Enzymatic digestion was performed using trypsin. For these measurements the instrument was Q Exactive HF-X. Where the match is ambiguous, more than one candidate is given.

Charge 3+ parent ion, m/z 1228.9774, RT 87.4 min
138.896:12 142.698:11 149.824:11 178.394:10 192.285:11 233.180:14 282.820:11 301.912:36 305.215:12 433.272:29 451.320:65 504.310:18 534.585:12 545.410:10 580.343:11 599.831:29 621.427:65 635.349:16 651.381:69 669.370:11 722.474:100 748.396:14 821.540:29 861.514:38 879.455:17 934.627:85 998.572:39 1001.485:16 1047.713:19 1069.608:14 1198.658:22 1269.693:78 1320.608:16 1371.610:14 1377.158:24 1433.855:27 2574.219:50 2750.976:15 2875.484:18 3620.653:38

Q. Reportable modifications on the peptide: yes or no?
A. Yes, the peptide bears a TMTpro tag on the N-terminus, oxidation on M13, oxidation on M15 and a TMTpro tag on K27.

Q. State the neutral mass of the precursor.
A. Subtract 1.00728 from the m/z and multiply the result by 3: 3683.910 Da.

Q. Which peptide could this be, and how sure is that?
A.
- (tmtpro)-QFAPIHAEAPEFM(ox)EM(ox)SVEQEILVTGIK(tmtpro): 99%

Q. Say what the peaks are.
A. 722.47 y4, 934.63 y6, 1269.69 b9, 651.38 b3, 451.32 y1, 621.43 y3, 2574.22 b20-CH4SO, 998.57 b6, 861.51 b5, 599.83 b8 2+, 821.54 y5, 433.27 b1, 1433.86 y10, 1198.66 b8, 1047.71 y7, 635.35 b9 2+, 748.40 b11 2+, 1069.61 b7, 305.22 tag ion, 580.34 b2

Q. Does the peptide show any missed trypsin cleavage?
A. There are none.